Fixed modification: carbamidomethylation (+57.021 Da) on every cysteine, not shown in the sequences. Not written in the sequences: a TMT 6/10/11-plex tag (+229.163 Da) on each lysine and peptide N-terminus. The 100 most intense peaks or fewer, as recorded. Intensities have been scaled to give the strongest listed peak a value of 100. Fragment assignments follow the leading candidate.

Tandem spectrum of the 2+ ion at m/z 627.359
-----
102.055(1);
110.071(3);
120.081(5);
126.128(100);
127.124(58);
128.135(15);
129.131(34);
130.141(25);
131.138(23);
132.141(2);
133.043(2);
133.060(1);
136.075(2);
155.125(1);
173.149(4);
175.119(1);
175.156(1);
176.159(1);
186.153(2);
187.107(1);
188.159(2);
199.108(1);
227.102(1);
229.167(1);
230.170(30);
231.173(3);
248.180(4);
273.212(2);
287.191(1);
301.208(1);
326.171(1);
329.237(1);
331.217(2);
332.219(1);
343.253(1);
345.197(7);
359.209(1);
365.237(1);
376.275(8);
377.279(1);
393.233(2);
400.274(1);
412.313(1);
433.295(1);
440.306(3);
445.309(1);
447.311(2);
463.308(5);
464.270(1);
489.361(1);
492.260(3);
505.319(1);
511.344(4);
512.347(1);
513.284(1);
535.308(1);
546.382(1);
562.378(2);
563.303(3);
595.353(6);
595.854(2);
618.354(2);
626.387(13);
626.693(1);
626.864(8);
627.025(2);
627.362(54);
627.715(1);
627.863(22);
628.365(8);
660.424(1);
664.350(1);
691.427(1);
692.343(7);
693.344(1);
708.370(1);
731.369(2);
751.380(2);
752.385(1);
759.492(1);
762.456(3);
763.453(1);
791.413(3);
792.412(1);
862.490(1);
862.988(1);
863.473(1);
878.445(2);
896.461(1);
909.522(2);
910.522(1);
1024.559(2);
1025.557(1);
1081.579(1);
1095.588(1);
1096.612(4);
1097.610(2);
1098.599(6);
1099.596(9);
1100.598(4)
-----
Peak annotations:
  376.28 y1 +K
  463.31 y2 +S
  562.38 y3 +V
  762.46 y5 +AE
  909.52 y6 +F
  345.20 b1 +D
  492.26 b2 +F
  563.30 b3 +A
  692.34 b4 +E
  791.41 b5 +V
  878.45 b6 +S
  464.27 a2
  535.31 a3
  664.35 a4
  618.35 precursor-H2O++
  627.36 precursor++
  102.06 E immonium
  120.08 F immonium
  230.17 cleaved tag
  126.13 tag reporter
  127.12 tag reporter
  128.14 tag reporter
  129.13 tag reporter
  130.14 tag reporter
  131.14 tag reporter
  132.14 tag reporter isotope
  231.17 cleaved tag isotope
  377.28 y1 isotope
  627.86 precursor++ isotope
  628.37 precursor++ 2nd isotope
  693.34 b4 isotope
  763.45 y5 isotope
  792.41 b5 isotope
  910.52 y6 isotope
Best candidate: DFAEVSK [confident]
Elemental formula: C51[13C]8H94N10[15N]2O17 | Monoisotopic mass: 1252.7069 Da | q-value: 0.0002 | Protein's organism: Equus caballus | Stretches of unproven order: none

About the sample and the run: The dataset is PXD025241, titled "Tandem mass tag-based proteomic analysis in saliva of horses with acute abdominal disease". Species sampled: Equus caballus. The study asks how the salivary proteome of horses changes with acute abdominal disease, to find possible biomarkers. Saliva from diseased horses and healthy horses was labelled with TMT 6-plex and run in multiplexed sets, each containing a pooled internal standard. Experimental condition: material: saliva; mixed conditions: acute abdominal disease and healthy horses with pooled internal standard. Proteolysis: trypsin. Instrument = Q Exactive Plus.